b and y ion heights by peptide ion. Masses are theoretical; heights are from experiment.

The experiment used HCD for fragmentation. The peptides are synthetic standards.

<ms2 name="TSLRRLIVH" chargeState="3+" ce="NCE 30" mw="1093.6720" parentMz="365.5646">
<masses>156.077 189.087 255.145 307.690 319.211 364.232 420.774 453.803 470.309 497.319 840.541</masses>
<heights>100 6 11 15 3 13 49 3 44 8 6</heights>
<annotation>"y1" "b2" "y2" "b5²⁺" "y5²⁺" "b6²⁺" "b7²⁺" "y7²⁺" "b8²⁺" "y8²⁺" "b7"</annotation>
</ms2>

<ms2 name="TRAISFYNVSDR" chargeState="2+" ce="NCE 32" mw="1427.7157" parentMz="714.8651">
<masses>175.119 258.156 290.146 329.193 377.178 420.224 442.277 476.246 477.246 526.780 529.309 590.289 664.341 676.378 753.353 839.441 900.421 953.484 987.453 1052.552 1100.537 1139.584 1171.574 1254.611</masses>
<heights>100 17 4 8 8 1 6 5 4 1 5 9 9 13 14 10 13 18 37 8 15 3 36 44</heights>
<annotation>"y1" "b2" "y2" "b3" "y3" "b7²⁺" "b4" "y4" "b8²⁺" "b9²⁺" "b5" "y5" "y11²⁺" "b6" "y6" "b7" "y7" "b8" "y8" "b9" "y9" "b10" "y10" "b11"</annotation>
</ms2>

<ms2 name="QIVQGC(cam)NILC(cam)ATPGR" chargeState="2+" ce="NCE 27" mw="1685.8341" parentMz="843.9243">
<masses>175.119 232.140 242.150 329.193 341.218 430.241 469.277 501.278 526.298 661.309 673.819 686.329 723.353 774.393 800.372 887.477 913.456 1001.520 1026.540 1161.550 1186.571 1218.572 1257.608 1346.630 1358.656 1445.699</masses>
<heights>4 4 43 100 24 35 9 22 6 48 16 4 20 50 3 11 7 22 6 19 4 80 3 54 7 41</heights>
<annotation>"y1" "y2" "b2" "y3" "b3" "y4" "b4" "y5" "b5" "y6" "y12²⁺" "b6" "y13²⁺" "y7" "b7" "y8" "b8" "y9" "b9" "y10" "b10" "y11" "b11" "y12" "b12" "y13"</annotation>
</ms2>

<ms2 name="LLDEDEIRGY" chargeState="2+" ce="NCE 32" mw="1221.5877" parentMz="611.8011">
<masses>182.081 227.175 239.103 342.202 395.204 471.245 508.288 555.259 637.330 752.357 881.400 996.427 1109.511</masses>
<heights>10 14 5 8 6 2 11 1 16 21 25 100 16</heights>
<annotation>"y1" "b2" "y2" "b3" "y3" "b4" "y4" "y9²⁺" "y5" "y6" "y7" "y8" "y9"</annotation>
</ms2>

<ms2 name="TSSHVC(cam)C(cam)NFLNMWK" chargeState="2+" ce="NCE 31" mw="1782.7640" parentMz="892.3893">
<masses>147.113 333.192 413.178 464.233 512.246 547.213 578.276 672.277 691.360 754.833 832.308 946.351 1093.419 1206.503 1272.532 1320.546 1371.601</masses>
<heights>33 67 100 22 100 56 33 11 11 78 22 22 44 22 100 33 33</heights>
<annotation>"y1" "y2" "b4" "y3" "b5" "b9²⁺" "y4" "b6" "y5" "y11²⁺" "b7" "b8" "b9" "b10" "y9" "b11" "y10"</annotation>
</ms2>

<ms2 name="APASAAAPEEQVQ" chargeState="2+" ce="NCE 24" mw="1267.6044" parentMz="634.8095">
<masses>147.076 169.097 240.134 246.145 327.166 374.203 398.203 469.241 503.246 540.278 637.330 729.341 766.373 800.378 871.416 895.416 1023.474 1122.543</masses>
<heights>100 1 3 48 4 4 7 21 3 64 2 41 14 8 1 13 59 58</heights>
<annotation>"y1" "b2" "b3" "y2" "b4" "y3" "b5" "b6" "y4" "b7" "b8" "y6" "b9" "y7" "y8" "b10" "b11" "b12"</annotation>
</ms2>

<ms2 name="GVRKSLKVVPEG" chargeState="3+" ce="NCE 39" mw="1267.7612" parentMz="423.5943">
<masses>157.097 205.082 264.666 302.135 321.208 385.256 434.790 441.293 484.324 528.325 532.851 597.372 606.377 641.409 769.504 868.573 967.641</masses>
<heights>10 5 6 22 6 93 100 20 70 12 2 1 1 28 42 22 4</heights>
<annotation>"b2" "y2" "b5²⁺" "y3" "b6²⁺" "b7²⁺" "b8²⁺" "b4" "b9²⁺" "b5" "b10²⁺" "b11²⁺" "y11²⁺" "b6" "b7" "b8" "b9"</annotation>
</ms2>

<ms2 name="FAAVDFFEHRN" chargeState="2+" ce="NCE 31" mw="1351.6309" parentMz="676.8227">
<masses>133.061 219.113 289.162 290.150 351.670 389.218 425.204 426.221 482.717 504.245 532.251 532.745 555.263 567.770 603.289 610.796 651.314 702.332 798.382 849.400 927.425 964.427 1063.496 1064.484 1134.533 1205.570</masses>
<heights>1 93 14 100 2 8 9 34 16 11 26 10 25 51 27 7 3 38 1 47 1 95 32 15 33 5</heights>
<annotation>"y1" "b2" "y2" "b3" "y5²⁺" "b4" "y6²⁺" "y3" "y7²⁺" "b5" "y8²⁺" "b9²⁺" "y4" "y9²⁺" "y10²⁺" "b10²⁺" "b6" "y5" "b7" "y6" "b8" "y7" "y8" "b9" "y9" "y10"</annotation>
</ms2>